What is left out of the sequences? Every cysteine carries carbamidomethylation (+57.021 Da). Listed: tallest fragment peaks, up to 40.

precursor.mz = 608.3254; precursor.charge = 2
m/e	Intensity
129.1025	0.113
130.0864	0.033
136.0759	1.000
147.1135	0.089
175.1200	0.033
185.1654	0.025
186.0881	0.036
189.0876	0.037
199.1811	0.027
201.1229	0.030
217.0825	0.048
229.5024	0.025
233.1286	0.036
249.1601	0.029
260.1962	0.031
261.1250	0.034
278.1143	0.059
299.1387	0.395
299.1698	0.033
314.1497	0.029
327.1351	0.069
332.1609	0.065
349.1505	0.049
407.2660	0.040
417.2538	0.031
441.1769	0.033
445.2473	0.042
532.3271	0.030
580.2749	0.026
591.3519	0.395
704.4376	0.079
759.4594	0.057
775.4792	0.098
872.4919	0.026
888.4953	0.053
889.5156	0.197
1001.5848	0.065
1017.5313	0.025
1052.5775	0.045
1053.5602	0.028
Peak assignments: y1+ +K (147.11), y2+ +L (260.20), y3+ +F (407.27), y5+ +PS (591.35), y6+ +L (704.44), y7+ +A (775.48), y8+ +N (889.52), y9+ +Y (1052.58), b2+ +YY (327.14), b3+ +N (441.18), y1-H2O+ (129.10), y1-NH3+ (130.09), y8-NH3+ (872.49), a2+ (299.14), int. NA (186.09), int. YN (278.11), int. NAL (299.17), int. PSF-H2O (314.15), int. PSF (332.16), int. YNA (349.15), int. LPSF (445.25), immonium Y (136.08)
Proposed sequence: YYNALPSFLK, 0.99
Mods: none
Mass error: +2.2 ppm
Intensity explained: 82%
Bonds covered: 8 of 9
Observed mass: 1214.636 Da

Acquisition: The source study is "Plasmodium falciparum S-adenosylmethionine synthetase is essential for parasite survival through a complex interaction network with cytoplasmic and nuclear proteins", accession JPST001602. Proteins were subjected to digestion with trypsin. Frag. method: HCD.